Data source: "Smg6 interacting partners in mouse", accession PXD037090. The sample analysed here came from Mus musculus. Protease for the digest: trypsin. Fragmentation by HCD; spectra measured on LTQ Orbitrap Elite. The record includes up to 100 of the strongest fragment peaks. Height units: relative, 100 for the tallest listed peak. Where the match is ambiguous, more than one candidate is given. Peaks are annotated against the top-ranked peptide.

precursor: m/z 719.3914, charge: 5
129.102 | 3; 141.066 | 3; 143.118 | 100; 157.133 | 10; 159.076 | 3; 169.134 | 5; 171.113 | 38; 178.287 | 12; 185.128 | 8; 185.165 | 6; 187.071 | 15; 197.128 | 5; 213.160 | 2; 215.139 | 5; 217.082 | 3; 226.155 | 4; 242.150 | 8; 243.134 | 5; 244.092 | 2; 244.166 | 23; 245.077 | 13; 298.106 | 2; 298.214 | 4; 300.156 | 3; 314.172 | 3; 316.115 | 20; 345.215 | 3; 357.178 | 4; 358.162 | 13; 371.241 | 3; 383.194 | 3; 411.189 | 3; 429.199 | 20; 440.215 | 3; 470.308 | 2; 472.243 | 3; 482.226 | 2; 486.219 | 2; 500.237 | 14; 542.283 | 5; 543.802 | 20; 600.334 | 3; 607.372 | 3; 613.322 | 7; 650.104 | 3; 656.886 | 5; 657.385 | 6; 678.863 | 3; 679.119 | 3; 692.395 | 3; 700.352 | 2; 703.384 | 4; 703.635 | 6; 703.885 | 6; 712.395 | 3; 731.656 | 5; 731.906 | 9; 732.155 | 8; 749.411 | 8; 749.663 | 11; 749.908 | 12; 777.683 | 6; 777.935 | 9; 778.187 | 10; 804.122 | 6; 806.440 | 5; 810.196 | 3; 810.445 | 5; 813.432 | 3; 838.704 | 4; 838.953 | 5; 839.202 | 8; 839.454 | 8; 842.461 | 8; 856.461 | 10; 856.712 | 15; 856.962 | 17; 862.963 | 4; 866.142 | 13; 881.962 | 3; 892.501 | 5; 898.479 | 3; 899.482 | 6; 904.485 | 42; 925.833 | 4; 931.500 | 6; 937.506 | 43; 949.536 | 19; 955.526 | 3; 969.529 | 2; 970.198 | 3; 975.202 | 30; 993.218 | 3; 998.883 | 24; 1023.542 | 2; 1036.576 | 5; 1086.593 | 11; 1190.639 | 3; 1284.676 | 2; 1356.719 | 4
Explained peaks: 244.166 y2, 345.215 y3, 692.395 y6, 949.536 y9, 1086.593 y10, 543.802 y10(2+), 656.886 y12(2+), 899.482 y17(2+), 804.122 y22(3+), 842.461 y23(3+), 866.142 y24(3+), 904.485 y25(3+), 937.506 y26(3+), 975.202 y27(3+), 998.883 y28(3+), 1036.576 y29(3+), 171.113 b2, 242.150 b3, 357.178 b4, 486.219 b5, 898.479 b17(2+), 129.102 y1-H2O, 226.155 y2-H2O, 143.118 a2, 157.133 int LA-CO, 159.076 int AD-CO, 185.128 int LA, 185.165 int LV-CO, 187.071 int AD, 213.160 int LV, 215.139 int EL-CO, 217.082 int DT, 243.134 int EL, 245.077 int DE, 298.106 int ADE-H2O, 298.214 int LAL, 300.156 int LAD, 314.172 int ELA, 316.115 int ADE, 358.162 int DEL, 429.199 int LADE, 657.385 y12(2+) 13C
Best match: GLADELALVDADTNKLRGEALDLLHGSLFLSTPK
Chance of being right: 0.99
Formula: C159H262N42O52
Calculated monoisotopic mass: 3591.9148 Da
Error: +1.6 ppm
Share of listed intensity explained: 64%
Protein match: L-lactate dehydrogenase C chain (Ldhc, P00342)
Observed mass: 3591.921 Da
Order not fixed by the main ion series: G1-L2, T13-R17, G18-D22, G26-L28, F29-S31, P33-K34